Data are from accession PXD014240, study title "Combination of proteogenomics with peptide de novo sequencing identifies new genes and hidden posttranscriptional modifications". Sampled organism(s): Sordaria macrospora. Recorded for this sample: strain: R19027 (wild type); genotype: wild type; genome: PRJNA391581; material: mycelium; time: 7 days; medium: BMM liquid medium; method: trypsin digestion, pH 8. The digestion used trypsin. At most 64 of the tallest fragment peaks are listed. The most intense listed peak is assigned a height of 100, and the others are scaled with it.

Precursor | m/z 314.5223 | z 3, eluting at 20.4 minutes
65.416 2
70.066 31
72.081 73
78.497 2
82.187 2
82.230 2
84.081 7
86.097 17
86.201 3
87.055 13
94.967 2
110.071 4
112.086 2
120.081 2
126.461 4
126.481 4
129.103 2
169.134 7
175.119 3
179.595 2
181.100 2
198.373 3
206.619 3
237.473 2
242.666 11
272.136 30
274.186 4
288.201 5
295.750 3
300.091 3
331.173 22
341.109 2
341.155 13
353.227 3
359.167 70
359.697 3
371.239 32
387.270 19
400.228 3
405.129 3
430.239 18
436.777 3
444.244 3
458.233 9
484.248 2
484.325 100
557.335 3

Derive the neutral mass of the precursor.
A neutral mass of 940.545 Da follows from (m/z − 1.00728) × 3.

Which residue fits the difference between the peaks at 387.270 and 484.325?
For a gap of 97.055, the match is proline (P), with residue mass 97.053.

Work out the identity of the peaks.
70.066 → Imm-P
72.081 → Imm-V
86.097 → Imm-L/I
112.086 → Imm-R-NH3
242.666 → y4++
272.136 → b2
288.201 → y2
331.173 → a3
341.155 → b3-H2O
353.227 → internal PVR
359.167 → b3
387.270 → y3
430.239 → a4
458.233 → b4
484.325 → y4

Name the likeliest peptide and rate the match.
RDSVPVRI
Confidence in the match: near certain, 99%

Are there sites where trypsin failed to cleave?
Number missed: 2, directly after R1 and R7.

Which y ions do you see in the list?
y2, y3 and y4.